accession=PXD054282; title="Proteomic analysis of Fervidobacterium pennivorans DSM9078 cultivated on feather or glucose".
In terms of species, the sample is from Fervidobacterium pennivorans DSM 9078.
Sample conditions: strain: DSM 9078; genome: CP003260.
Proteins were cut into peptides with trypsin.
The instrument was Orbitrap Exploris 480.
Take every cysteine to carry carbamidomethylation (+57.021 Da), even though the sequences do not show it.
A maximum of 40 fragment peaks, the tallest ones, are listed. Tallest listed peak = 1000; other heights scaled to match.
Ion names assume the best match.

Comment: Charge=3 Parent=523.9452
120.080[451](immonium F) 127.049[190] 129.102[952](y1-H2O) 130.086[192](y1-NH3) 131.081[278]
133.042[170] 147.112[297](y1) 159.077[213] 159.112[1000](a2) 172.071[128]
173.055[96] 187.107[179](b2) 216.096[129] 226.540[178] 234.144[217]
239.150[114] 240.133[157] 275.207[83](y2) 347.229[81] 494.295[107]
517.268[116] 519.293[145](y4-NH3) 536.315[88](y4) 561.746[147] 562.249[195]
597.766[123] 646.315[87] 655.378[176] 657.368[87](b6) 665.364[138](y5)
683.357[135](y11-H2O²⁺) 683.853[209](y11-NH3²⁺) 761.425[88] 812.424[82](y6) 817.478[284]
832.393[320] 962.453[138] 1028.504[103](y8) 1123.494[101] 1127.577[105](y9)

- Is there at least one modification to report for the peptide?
  Negative.

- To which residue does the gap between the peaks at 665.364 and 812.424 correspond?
  Observed 147.060, residue mass 147.068, matched to phenylalanine (F).

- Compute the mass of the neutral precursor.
  1568.814 Da, where the mass equals 3 times (m/z − 1.00728).

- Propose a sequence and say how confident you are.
  SVQKVDTFENFKK
Est. probability: 0.99

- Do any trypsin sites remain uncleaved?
  Yes, 2: after K4 and K12.